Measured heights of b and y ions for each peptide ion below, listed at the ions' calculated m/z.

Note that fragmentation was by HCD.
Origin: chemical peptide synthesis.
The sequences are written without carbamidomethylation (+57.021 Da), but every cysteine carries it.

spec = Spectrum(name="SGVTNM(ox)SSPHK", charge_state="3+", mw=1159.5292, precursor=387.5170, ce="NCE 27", x=[145.061,147.113,244.129,284.172,351.666,381.224,408.687,459.211,459.220,468.257,508.745,555.289,702.324,816.367,917.415], i=[0.380,0.472,0.097,0.251,0.068,0.389,0.238,1.000,1.000,0.188,0.208,0.384,0.271,0.306,0.204], label=["b2","y1","b3","y2","y6^2+","y3","y7^2+","y8^2+","b5","y4","y9^2+","y5","y6","y7","y8"])

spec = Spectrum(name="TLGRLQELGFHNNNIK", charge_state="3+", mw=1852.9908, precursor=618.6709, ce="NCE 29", x=[147.113,215.139,260.197,335.206,370.196,374.240,399.727,428.262,443.730,456.269,472.241,484.780,488.283,528.783,541.346,558.314,602.326,626.844,669.404,683.865,713.875,739.385,740.886,797.908,820.437,854.450,876.979,886.453,911.531,943.474,968.552,1056.558,1115.621,1185.601,1252.680], i=[0.467,0.204,0.106,0.036,0.477,0.038,0.148,0.055,0.169,0.040,0.258,0.028,0.084,0.382,0.044,0.019,0.387,0.179,0.106,0.154,0.033,0.426,0.268,1.000,0.538,0.353,0.099,0.113,0.150,0.355,0.335,0.049,0.293,0.028,0.025], label=["y1","b2","y2","b6^2+","y6^2+","y3","b7^2+","b4","y7^2+","b8^2+","y8^2+","b9^2+","y4","y9^2+","b5","b10^2+","y5","b11^2+","b6","b12^2+","y12^2+","y6","b13^2+","b14^2+","y14^2+","b15^2+","y15^2+","y7","b8","y8","b9","y9","b10","y10","b11"])

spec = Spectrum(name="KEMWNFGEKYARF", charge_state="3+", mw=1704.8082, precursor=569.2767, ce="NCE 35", x=[166.086,258.145,288.136,322.187,342.695,389.185,393.224,407.216,435.727,509.261,556.288,566.283,575.265,659.322,684.383,689.308,724.843,789.364,813.425,836.376,870.447,893.397,1017.515,1022.440,1131.558], i=[0.055,0.087,0.012,0.098,0.083,0.116,0.374,0.015,0.153,0.250,1.000,0.220,0.062,0.254,0.534,0.109,0.216,0.132,0.219,0.019,0.884,0.016,0.390,0.020,0.406], label=["y1","b2","b4^2+","y2","y5^2+","b3","y3","y6^2+","y7^2+","y8^2+","y4","y9^2+","b4","y10^2+","y5","b5","y11^2+","y12^2+","y6","b6","y7","b7","y8","b8","y9"])

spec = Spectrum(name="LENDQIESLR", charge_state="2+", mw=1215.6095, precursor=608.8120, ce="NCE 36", x=[175.119,243.134,288.203,357.177,373.214,375.235,472.204,504.278,600.262,617.362,713.346,745.420,860.447,974.490,1103.533], i=[0.298,0.503,0.090,0.071,0.004,0.494,0.090,0.734,0.023,0.615,0.004,0.539,0.353,1.000,0.244], label=["y1","b2","y2","b3","y6^2+","y3","b4","y4","b5","y5","b6","y6","y7","y8","y9"])

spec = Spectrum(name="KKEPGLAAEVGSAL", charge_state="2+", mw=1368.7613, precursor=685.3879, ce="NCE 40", x=[132.102,203.139,257.197,290.171,347.193,362.721,386.240,398.240,446.261,462.761,512.295,540.806,653.398,724.435,795.472,924.515,1023.583,1080.605], i=[0.852,1.000,0.261,0.053,0.065,0.071,0.352,0.179,0.042,0.246,0.089,0.059,0.217,0.242,0.330,0.624,0.087,0.070], label=["y1","y2","b2","y3","y4","b7^2+","b3","b8^2+","y5","b9^2+","b10^2+","b11^2+","b6","b7","b8","b9","b10","b11"])